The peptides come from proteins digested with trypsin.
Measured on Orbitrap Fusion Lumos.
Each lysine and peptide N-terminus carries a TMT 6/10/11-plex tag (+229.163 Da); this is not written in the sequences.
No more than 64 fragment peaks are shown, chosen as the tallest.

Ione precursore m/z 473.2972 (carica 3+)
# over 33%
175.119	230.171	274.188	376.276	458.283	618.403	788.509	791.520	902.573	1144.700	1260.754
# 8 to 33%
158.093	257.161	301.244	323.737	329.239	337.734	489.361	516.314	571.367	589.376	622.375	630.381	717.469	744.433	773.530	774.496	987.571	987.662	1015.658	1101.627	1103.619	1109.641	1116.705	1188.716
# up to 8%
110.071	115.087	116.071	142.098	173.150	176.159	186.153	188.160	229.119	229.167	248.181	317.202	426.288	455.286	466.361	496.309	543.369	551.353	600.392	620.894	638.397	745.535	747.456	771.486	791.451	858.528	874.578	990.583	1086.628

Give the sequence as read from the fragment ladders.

For the precursor at m/z 473.2972 in charge state 3+, the neutral mass is 1416.870 Da.

Start at 19.018 (water plus a proton) and follow the y series from the C-terminus:
y1 175.119: +156.101 = R
y2 274.188: +99.069 = V
y4 516.314: +242.126 = perhaps E + L/I (order unknown)
y6 744.433: +228.119 = perhaps D + L/I, or E + V (order unknown)
Difference between MH+ and the last y ion: 673.44 = perhaps K(+229.16) + S, after taking off the terminal +229.16 (order unknown)

The b-ion series, read from the N-terminus, with a start of 1.007 (one proton):
b1 317.202: +316.195 = S with the terminal +229.16
b3 773.530: +456.328 = perhaps K(+229.16) + V (order unknown)
b4 902.573: +129.043 = E
b5 1015.658: +113.085 = L/I
b6 1144.700: +129.042 = E
Spacing between the final b ion and MH+ minus water: 255.17 = perhaps R + V (order unknown)

The complement of y 744.433 lies 357.25 from b 317.202: K(+229.16)
The complement of y 744.433 lies 99.08 from b 773.530: V

Assigned peptide SKVELEVR, theoretical mass 1416.871 Da. Caveat: nothing in these steps tells L from I.

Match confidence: high
Marked peaks:
y1-17 158.093
y1 175.119
intact tag 230.171
y2-17 257.161
y2 274.188
b1 317.202
b2(2+) 337.734
y4 516.314
y6 744.433
a3 745.535
b3 773.530
a4 874.578
b4 902.573
a5 987.662
b5 1015.658
a6 1116.705
b6 1144.700